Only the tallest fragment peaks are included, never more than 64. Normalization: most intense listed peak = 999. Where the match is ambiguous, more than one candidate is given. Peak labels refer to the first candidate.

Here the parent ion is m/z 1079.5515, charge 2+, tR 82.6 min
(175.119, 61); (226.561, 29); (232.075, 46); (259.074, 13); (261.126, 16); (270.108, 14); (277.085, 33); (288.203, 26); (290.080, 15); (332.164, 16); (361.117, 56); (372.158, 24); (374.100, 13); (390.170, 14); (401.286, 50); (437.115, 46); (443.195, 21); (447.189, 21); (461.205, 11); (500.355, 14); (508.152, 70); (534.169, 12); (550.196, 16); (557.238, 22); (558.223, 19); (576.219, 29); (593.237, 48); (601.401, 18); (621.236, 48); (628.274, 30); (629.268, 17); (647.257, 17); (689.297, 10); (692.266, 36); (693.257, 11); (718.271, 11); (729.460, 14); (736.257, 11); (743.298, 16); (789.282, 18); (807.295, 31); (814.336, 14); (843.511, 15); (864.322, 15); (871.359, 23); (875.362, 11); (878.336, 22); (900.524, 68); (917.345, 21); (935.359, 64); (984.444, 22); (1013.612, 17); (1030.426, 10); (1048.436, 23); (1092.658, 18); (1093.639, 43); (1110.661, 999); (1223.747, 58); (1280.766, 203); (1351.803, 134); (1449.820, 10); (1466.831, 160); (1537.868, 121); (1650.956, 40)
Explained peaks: 175.119: y1 +R, 288.203: y2 +L, 401.286: y3 +L, 500.355: y4 +V, 601.401: y5 +T, 729.460: y6 +Q, 843.511: y7 +N, 900.524: y8 +G, 1013.612: y9 +L, 1110.661: y10 +P, 1223.747: y11 +I, 1280.766: y12 +G, 1351.803: y13 +A, 1466.831: y14 +D, 1537.868: y15 +A, 1650.956: y16 +L, 232.075: b2 +AC[Carbamidomethyl], 361.117: b3 +E, 508.152: b4 +M[Oxidation], 621.236: b5 +L, 807.295: b7 +AD, 878.336: b8 +A, 935.359: b9 +G, 1048.436: b10 +I, 1092.658: y10-H2O, 1093.639: y10-NH3, 557.238: b5-CH4SO, 628.274: b6-CH4SO, 743.298: b7-CH4SO, 789.282: b7-H2O, 814.336: b8-CH4SO, 871.359: b9-CH4SO, 917.345: b9-H2O, 984.444: b10-CH4SO, 1030.426: b10-H2O, 593.237: a5, 259.074: internal EM[Oxidation]-H2O, 261.126: internal M[Oxidation]L, 277.085: internal EM[Oxidation], 290.080: internal C[Carbamidomethyl]E, 332.164: internal M[Oxidation]LA, 372.158: internal EM[Oxidation]L-H2O, 390.170: internal EM[Oxidation]L, 437.115: internal C[Carbamidomethyl]EM[Oxidation], 447.189: internal M[Oxidation]LAD, 461.205: internal EM[Oxidation]LA, 550.196: internal C[Carbamidomethyl]EM[Oxidation]L
First choice: AC[Carbamidomethyl]EM[Oxidation]LADAGIPLGNQTVLLR - firm, 99%
Modified residues: carbamidomethylation on C2 and oxidation on M4 | Chemical formula: C91H156N26O30S2 | Mass error: -1.7 ppm | Bond coverage: 18 of 19 | From protein: L-lysine 2,3-aminomutase (Ferpe_0541, H9UAY6) | Species: Fervidobacterium pennivorans | Neutral mass: 2157.088 Da | Order not fixed by the main ion series: A1-C2

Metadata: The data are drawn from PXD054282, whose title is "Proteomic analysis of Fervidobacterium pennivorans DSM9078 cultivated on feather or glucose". Organism(s): Fervidobacterium pennivorans DSM 9078. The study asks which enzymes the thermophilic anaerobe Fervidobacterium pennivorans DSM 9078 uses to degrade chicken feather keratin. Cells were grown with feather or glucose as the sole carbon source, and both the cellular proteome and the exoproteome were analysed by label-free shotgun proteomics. The sample: strain: DSM 9078; genome: CP003260. Peptides were generated by digestion with trypsin. Which instrument? Orbitrap Exploris 480.